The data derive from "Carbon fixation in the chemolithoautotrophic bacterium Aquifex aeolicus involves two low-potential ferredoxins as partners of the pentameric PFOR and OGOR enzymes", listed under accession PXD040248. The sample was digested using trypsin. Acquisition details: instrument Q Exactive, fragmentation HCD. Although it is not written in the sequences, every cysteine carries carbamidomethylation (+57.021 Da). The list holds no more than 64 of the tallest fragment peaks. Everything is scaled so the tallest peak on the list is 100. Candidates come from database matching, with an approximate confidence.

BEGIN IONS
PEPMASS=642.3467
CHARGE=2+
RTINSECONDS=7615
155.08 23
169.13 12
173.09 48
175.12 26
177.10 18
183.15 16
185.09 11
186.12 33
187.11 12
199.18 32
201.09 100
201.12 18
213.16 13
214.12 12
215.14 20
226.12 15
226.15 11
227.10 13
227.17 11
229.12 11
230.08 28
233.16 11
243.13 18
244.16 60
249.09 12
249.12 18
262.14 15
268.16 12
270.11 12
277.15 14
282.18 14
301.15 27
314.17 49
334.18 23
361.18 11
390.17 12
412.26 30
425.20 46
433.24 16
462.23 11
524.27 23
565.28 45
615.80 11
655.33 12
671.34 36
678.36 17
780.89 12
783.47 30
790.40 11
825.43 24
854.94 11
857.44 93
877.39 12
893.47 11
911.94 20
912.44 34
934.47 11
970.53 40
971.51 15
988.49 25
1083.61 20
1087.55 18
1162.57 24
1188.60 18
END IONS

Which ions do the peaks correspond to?
262.14 y2 +DK, 425.20 y3 +Y, 524.27 y4 +V, 671.34 y5 +F, 857.44 y7 +SV, 970.53 y8 +I, 1083.61 y9 +L, 201.09 b2 +AE, 314.17 b3 +L, 173.09 a2, 334.18 internal SVF, 433.24 internal SVFV

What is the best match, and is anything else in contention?
AELISVFVYDK
ID confidence: 99%

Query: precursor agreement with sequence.
Compared with the calculated m/z (642.3477), the error amounts to -1.6 ppm.